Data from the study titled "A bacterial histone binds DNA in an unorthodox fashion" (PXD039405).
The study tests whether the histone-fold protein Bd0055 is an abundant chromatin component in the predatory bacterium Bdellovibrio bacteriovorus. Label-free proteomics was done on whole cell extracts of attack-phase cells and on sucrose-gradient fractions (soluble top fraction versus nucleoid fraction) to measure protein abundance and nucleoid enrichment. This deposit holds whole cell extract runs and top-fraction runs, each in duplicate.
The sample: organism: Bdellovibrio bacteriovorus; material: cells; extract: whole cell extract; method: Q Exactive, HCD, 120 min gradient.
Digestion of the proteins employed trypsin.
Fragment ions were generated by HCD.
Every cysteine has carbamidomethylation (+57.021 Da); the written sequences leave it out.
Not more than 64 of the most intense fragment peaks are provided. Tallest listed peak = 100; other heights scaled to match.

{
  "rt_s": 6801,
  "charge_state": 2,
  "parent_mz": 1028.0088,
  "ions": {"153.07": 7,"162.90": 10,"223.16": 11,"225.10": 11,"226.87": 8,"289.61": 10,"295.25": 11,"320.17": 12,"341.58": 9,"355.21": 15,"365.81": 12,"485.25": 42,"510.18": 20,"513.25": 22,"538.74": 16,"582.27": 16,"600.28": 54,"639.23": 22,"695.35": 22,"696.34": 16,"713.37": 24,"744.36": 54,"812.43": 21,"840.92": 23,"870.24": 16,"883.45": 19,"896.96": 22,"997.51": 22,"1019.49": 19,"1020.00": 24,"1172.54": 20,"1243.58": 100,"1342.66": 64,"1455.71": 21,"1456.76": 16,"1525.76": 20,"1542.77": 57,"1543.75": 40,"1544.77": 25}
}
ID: FDLHSLVANWQNSSTHAK - very high, 99%
Modified residues: none | Molecular formula: C91H135N27O28 | Theoretical neutral mass: 2053.9970 Da | Error: +2.9 ppm | Share of listed intensity explained: 66% | Bond coverage: 9 of 17 | Protein match: Serine protein kinase (B9G79_17180, A0A1Z3NCL3) | Position in protein: 5-22
Matched peaks:
y11: 1243.58
y12: 1342.66
y14: 1542.77
b5: 600.28
y7: 744.36
a4: 485.25
b6: 713.37
b6-H2O: 695.35
b4: 513.25
b9: 997.51
y16^2: 896.96
b7: 812.43
y13: 1455.71
y10: 1172.54
y14-NH3: 1525.76
prec-NH3^2: 1019.49
b5-H2O: 582.27
y3: 355.21
int HS: 225.10